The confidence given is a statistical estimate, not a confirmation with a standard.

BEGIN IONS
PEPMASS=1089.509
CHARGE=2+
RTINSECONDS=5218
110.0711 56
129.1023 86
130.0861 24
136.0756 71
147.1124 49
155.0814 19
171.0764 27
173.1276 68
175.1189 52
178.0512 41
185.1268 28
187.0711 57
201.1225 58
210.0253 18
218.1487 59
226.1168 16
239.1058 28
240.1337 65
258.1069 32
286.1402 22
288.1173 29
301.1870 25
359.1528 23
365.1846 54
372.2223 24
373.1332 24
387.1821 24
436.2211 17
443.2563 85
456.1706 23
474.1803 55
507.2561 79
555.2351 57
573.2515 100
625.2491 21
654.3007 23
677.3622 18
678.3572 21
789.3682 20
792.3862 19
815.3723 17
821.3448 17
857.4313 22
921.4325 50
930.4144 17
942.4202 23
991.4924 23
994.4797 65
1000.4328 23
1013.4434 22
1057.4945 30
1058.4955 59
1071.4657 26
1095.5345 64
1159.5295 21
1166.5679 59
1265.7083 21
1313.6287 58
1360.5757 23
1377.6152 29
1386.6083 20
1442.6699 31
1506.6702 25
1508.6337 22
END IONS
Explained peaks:
147.11  y1 +K
218.15  y2 +A
365.18  y3 +M(ox)
436.22  y4 +A
507.26  y5 +A
677.36  y7 +AV
792.39  y8 +D
921.43  y9 +E
1058.50  y10 +H
1159.53  y11 +T
1506.67  y14 +EFA
201.12  b2 +VT
387.18  b4 +GE
573.25  b6 +AD
1386.61  b13
129.10  y1-H2O
130.09  y1-NH3
301.19  y3-CH4SO
372.22  y4-CH4SO
443.26  y5-CH4SO
857.43  y9-CH4SO
1095.53  y11-CH4SO
1166.57  y12-CH4SO
240.13  b3-H2O
555.24  b6-H2O
654.30  b7-H2O
930.41  b9-H2O
173.13  a2
1057.49  prec-CH4SO^2
187.07  int(GE)
258.11  int(GEA)
286.14  int(ADV)
288.12  int(TGE)
359.15  int(TGEA)
373.13  int(GEAD)
110.07  immonium H
Top candidate: VTGEADVEFATHEDAVAAM(ox)AK
P(correct): 75%
Alternative assignments: VTGEADVEFATHEDAVAAMSK, 20%
More than one sequence is compatible with the scan.

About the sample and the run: This one is from Homo sapiens. Sample details: material: breast tumour tissue (FFPE) spiked with super-SILAC mix. Digestion of the proteins employed trypsin. Precursor fragmentation: HCD.